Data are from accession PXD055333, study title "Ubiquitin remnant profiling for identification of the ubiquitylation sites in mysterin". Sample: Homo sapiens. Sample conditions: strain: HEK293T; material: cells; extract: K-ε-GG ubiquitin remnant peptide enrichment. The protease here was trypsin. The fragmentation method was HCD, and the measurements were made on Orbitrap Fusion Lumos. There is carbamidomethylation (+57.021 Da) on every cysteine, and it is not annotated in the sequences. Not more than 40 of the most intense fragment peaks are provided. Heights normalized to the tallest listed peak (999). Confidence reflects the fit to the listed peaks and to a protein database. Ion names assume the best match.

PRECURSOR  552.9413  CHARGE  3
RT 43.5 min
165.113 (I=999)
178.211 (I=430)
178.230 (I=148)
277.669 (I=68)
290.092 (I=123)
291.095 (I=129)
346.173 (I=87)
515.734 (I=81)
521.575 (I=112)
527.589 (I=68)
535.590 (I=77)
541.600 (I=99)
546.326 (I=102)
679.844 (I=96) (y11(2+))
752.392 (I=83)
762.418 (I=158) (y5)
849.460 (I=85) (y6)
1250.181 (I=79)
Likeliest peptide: NPSDSAVHSPFTK(+114.04)R
Conf.: about even
Measured neutral mass: 1655.802 Da